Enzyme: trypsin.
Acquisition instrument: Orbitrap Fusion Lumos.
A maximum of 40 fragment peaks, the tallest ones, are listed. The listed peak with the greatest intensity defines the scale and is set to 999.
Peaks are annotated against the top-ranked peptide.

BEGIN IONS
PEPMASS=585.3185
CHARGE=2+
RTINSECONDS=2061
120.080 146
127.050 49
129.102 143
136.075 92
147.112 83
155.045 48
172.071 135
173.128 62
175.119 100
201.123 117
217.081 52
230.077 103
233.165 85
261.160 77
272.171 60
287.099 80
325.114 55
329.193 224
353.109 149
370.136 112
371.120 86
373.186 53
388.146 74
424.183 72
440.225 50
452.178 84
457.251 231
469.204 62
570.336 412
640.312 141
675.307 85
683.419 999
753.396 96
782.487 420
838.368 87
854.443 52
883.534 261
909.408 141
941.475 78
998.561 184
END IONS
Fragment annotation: 155.05 [b2-NH3]; 172.07 [b2]; 173.13 [int(TV-CO)]; 175.12 [y1]; 201.12 [int(TV)]; 217.08 [int(N[Deamidated]T)]; 230.08 [int(NN[Deamidated])]; 272.17 [y2]; 287.10 [b3]; 329.19 [y3]; 370.14 [b4-H2O]; 371.12 [b4-NH3]; 388.15 [b4]; 440.23 [y4-NH3]; 457.25 [y4]; 469.20 [b5-H2O]; 570.34 [y5]; 683.42 [y6]; 782.49 [y7]; 883.53 [y8]; 998.56 [y9]
Candidate peptides:
* GNN[Deamidated]TVLLQGPR (prob. 99%)
Molecular formula: C49H84N16O17
Calculated monoisotopic mass: 1168.6200 Da
Share of listed intensity explained: 69%
Backbone bonds with an ion: 9 of 10
Order taken from the database: G1-N2